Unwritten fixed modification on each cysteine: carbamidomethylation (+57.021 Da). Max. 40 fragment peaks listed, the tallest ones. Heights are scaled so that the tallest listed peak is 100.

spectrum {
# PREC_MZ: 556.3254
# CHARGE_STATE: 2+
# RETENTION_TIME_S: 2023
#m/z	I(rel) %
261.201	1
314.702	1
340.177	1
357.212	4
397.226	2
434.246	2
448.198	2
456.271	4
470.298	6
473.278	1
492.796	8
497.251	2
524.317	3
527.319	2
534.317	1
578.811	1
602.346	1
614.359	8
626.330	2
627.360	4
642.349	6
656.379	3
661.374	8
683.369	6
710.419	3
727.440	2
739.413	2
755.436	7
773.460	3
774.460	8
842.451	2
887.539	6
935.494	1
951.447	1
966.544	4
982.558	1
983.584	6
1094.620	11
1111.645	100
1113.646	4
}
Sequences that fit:
#1 RLWWLD[-18.0106]LK - 25%
#2 another sequence or form - 75%
Precursor neutral mass: 1110.636 Da
Matched peaks: y3 357.212 | b3 456.271 | y4 470.298 | a4 614.359 | b4 642.349 | y5 656.379 | a5 727.440 | b5 755.436 | y6 842.451 | parent 1111.645

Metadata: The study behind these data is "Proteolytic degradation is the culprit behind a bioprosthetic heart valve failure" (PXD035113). The sample derives from Homo sapiens. The proteins were cleaved with trypsin. Mass spectrometer used: maXis.